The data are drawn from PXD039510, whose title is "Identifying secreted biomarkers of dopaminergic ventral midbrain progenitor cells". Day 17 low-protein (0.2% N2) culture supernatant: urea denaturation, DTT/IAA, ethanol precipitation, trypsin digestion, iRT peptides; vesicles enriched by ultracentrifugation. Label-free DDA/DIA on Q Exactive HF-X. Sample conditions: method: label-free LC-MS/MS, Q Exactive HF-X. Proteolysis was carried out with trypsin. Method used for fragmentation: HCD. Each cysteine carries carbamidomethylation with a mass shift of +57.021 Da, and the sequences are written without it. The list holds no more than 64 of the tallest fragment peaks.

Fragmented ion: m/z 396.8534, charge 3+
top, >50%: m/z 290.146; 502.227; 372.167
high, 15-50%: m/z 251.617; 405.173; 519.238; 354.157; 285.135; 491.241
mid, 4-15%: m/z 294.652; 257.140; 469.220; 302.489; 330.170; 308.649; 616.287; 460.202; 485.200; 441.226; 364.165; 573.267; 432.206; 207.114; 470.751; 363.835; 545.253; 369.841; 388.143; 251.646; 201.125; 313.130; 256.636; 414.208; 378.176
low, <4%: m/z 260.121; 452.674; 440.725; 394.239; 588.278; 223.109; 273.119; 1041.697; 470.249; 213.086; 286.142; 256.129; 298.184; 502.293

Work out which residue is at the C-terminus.
Arginine (R)

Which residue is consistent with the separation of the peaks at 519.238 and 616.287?
Between the peaks lies a gap of 97.049, matching proline (P), for which the residue mass is 97.053.

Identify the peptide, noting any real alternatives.
SFHFPAPDDR [99%]

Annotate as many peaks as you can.
y(2) at 290.146; y(3) at 405.173; y(4) at 502.227; y(4)++ at 251.617; y(5) at 573.267; b(3) at 372.167; b(4) at 519.238; b(4)++ at 260.121; b(5) at 616.287; b(5)++ at 308.649; y(2)-NH3 at 273.119; y(3)-NH3 at 388.143; y(4)-NH3 at 485.200; b(3)-H2O at 354.157; a(2) at 207.114; a(4) at 491.241; internal-PD at 213.086; internal-FH-CO at 257.140; internal-FH at 285.135; internal-FHF at 432.206

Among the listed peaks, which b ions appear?
b3, b4 and b5.

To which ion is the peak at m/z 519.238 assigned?
The peak at m/z 519.238 is the ion b(4), which here means the first 4 residues (SFHF), charge 1+.

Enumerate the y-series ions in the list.
y2, y3, y4 and y5.

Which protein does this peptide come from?
Insulin-like growth factor-binding protein-like 1 (IGFBPL1, Q8WX77), residues 268 to 277.